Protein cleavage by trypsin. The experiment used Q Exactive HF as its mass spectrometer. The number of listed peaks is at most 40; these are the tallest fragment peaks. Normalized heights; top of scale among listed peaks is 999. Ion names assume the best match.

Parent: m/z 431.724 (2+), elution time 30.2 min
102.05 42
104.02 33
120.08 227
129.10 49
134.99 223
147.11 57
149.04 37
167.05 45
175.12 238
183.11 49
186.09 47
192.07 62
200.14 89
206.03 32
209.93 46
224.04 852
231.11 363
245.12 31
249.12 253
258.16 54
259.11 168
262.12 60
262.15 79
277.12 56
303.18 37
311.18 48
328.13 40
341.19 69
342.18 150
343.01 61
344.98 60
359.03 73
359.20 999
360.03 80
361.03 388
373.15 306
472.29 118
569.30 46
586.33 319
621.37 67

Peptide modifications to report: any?
No modifications to list.

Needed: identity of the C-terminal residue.
The residue is arginine (R).

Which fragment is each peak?
- 359.20: y3
- 586.33: y5
- 373.15: b3-H2O
- 249.12: a2
- 175.12: y1
- 120.08: imm. F
- 259.11: b2-H2O
- 342.18: y3-NH3
- 472.29: y4
- 262.15: y2
- 341.19: y3-H2O
- 262.12: int FN
- 277.12: b2
- 569.30: y5-NH3
- 102.05: a1
- 245.12: y2-NH3

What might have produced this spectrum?
EFNIPSR, probability 0.99

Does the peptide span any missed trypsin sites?
No missed sites.

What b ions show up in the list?
b2.

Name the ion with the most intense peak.
Identity of m/z 359.20: y3 - the last 3 residues (PSR), charge 1+.

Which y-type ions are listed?
y1, y2, y3, y4 and y5.